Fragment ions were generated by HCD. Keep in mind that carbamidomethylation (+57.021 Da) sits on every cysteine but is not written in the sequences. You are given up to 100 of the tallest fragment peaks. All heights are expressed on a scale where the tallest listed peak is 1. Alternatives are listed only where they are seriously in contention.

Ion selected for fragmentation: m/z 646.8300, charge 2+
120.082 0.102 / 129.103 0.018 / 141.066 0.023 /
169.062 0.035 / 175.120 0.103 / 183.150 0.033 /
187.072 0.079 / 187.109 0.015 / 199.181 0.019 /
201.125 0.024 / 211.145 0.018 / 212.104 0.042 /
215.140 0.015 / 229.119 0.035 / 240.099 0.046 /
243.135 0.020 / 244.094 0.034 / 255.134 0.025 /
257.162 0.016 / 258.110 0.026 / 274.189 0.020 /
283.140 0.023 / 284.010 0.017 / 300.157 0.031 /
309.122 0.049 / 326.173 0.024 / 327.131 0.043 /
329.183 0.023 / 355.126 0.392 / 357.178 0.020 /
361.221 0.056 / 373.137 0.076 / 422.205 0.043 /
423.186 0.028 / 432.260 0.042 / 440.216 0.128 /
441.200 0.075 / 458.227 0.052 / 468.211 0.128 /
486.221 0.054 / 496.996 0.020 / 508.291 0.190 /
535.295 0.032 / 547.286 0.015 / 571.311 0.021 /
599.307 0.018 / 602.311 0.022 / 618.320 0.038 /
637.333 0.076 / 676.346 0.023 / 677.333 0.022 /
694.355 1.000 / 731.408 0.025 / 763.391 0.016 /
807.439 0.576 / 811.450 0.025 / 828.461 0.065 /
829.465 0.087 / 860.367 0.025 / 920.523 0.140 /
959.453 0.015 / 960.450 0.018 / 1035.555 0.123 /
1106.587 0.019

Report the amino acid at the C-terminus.
Arginine (R).

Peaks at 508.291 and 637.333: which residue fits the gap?
It works out to 129.042, which fits glutamate (E) (residue mass 129.043).

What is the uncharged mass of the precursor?
By the relation M = (m/z − 1.00728) × 2, M is 1291.645 Da.

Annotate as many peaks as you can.
ion	m/z
imm. F	120.082
b2-H2O	169.062
y1	175.120
b2	187.072
internal SV	187.109
internal DL-CO	201.125
internal DL	229.119
b3-H2O	240.099
internal GAD	244.094
y2-NH3	257.162
b3	258.110
y2	274.189
internal ADL	300.157
b4-H2O	355.126
internal GADL	357.178
y3	361.221
b4	373.137
a5	458.227
b5-H2O	468.211
b5	486.221
y4	508.291
a6	571.311
b6	599.307
y5	637.333
y6-H2O	676.346
y6-NH3	677.333
y6	694.355
y7	807.439
y8	920.523
y9	1035.555
y10	1106.587

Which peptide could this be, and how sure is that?
EGADLLGEFSVR, probability 0.99

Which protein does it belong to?
C-Jun-amino-terminal kinase-interacting protein 3 (MAPK8IP3, Q9UPT6), residues 399 to 410.

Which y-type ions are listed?
y1, y2, y3, y4, y5, y6, y7, y8, y9 and y10.

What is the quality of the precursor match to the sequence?
The error is +3.6 ppm relative to the theoretical m/z of 646.8277.

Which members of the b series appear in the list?
b2, b3, b4, b5 and b6.